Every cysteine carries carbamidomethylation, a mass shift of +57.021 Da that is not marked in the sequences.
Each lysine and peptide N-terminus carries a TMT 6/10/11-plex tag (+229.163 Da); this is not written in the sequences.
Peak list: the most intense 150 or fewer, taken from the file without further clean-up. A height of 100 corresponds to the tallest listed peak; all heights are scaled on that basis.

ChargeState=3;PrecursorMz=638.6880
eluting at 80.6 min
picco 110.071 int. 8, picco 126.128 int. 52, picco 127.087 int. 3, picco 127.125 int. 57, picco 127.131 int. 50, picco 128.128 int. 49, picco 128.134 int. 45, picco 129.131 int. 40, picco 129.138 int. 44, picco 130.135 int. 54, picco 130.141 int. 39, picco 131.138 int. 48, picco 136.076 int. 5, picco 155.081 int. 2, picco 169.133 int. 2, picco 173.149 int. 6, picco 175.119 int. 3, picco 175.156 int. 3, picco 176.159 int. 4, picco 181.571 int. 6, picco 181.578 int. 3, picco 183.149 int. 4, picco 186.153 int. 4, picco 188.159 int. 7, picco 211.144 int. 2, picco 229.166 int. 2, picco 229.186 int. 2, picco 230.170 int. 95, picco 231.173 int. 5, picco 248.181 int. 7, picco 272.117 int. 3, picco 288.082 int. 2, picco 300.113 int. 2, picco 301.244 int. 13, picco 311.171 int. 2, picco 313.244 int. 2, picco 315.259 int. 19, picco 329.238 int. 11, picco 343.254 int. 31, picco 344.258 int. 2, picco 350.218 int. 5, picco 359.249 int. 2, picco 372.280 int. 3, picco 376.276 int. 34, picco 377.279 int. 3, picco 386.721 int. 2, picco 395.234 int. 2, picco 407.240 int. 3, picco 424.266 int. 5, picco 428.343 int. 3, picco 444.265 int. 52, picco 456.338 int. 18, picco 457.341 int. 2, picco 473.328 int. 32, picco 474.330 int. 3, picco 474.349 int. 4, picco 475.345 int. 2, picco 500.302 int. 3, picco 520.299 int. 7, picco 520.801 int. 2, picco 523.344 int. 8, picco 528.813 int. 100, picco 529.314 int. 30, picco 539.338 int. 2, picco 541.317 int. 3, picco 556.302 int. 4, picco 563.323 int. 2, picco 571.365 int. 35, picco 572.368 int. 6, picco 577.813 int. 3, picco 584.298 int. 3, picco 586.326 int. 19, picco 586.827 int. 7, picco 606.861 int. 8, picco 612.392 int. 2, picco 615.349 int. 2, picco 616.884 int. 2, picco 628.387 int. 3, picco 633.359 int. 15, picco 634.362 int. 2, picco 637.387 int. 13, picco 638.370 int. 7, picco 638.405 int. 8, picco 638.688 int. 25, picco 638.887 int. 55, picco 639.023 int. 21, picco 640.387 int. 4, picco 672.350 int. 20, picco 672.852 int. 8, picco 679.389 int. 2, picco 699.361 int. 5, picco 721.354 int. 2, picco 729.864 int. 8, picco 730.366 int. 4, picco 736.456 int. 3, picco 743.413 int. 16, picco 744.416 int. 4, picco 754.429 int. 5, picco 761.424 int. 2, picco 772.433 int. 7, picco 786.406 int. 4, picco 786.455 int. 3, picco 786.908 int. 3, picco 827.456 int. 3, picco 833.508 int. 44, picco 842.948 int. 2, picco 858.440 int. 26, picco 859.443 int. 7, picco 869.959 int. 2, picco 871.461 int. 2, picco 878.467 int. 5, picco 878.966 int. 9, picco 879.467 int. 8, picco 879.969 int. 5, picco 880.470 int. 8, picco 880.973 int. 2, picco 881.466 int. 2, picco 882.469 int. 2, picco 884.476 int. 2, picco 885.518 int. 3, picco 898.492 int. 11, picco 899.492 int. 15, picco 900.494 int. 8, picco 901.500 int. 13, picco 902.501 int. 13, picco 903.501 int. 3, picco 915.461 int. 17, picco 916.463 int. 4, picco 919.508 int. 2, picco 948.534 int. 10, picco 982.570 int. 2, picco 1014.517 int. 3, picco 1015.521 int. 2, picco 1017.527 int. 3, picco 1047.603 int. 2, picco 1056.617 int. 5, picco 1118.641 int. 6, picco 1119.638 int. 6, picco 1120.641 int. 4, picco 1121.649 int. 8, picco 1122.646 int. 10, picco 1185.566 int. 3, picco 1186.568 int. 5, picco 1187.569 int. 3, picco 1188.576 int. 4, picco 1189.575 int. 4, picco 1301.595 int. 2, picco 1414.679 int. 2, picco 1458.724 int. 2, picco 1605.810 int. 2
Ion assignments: 376.276 y1 +K, 473.328 y2 +P, 633.359 y3 +C, 395.234 y4 2+ +R, 500.302 y6 2+ +PL, 1056.617 y7 +G, 528.813 y7 2+, 586.326 y8 2+ +D, 672.350 y10 2+ +GD, 1458.724 y11 +D, 729.864 y11 2+, 786.406 y12 2+ +L, 343.254 b1 +L, 456.338 b2 +L, 571.365 b3 +D, 628.387 b4 +G, 743.413 b5 +D, 858.440 b6 +D, 915.461 b7 +G, 359.249 y1-NH3, 615.349 y3-H2O, 772.433 y4-NH3, 386.721 y4-NH3 2+, 885.518 y5-NH3, 982.570 y6-NH3, 520.299 y7-NH3 2+, 577.813 y8-NH3 2+, 721.354 y11-NH3 2+, 315.259 a1, 428.343 a2, 638.688 prec 3+, 127.087 int(GP-CO), 155.081 int(GP), 183.149 int(PL-CO), 211.144 int(PL), 288.082 int(DGD), 424.266 int(GPLR), 230.170 tag ion, 126.128 reporter, 127.125 reporter, 127.131 reporter, 128.128 reporter, 128.134 reporter, 129.131 reporter, 129.138 reporter, 130.135 reporter, 130.141 reporter, 131.138 reporter, 231.173 tag ion isotope, 344.258 b1 isotope, 377.279 y1 isotope, 457.341 b2 isotope, 474.330 y2 isotope, 520.801 y7-NH3 2+ isotope, 529.314 y7 2+ isotope, 572.368 b3 isotope, 586.827 y8 2+ isotope, 634.362 y3 isotope, 639.023 prec 3+ isotope, 672.852 y10 2+ isotope, 730.366 y11 2+ isotope, 744.416 b5 isotope, 786.908 y12 2+ isotope, 859.443 b6 isotope, 916.463 b7 isotope
First choice: LLDGDDGPLRCPK (99%)
Molecular formula: C77[13C]8H142N20[15N]2O25S
Theoretical neutral mass: 1913.0446 Da
Backbone bonds with an ion: 11 of 12
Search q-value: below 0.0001
From protein: Copine-6 (Cpne6, Q9Z140)
Location: 481-493
Organism: Mus musculus
Observed mass: 1913.042 Da
Residues whose order the peaks leave open: P8-L9
Likely interfering peptide: VDPVNFK [z=2] - 444.265 b2, 523.344 y2, 541.317 b3, 637.387 y3, 640.387 b4, 736.456 y4, 754.429 b5, 833.508 y5, 901.500 b6, 948.534 y6

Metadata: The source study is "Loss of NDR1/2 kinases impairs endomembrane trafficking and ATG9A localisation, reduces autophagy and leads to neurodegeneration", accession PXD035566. Material from Mus musculus was analysed. Sample details: strain: C57BL/6J background; material: hippocampus; time: postnatal day 20; extract: total proteome (phospho-enrichment flow-through), high-pH reversed-phase fraction; tmt mix: 5 control and 5 Ndr1/2 double knockout hippocampi; fraction: high-pH fraction 4. Digestion of the proteins employed trypsin. The mass spectrometer used was Orbitrap Eclipse, with HCD as the fragmentation method.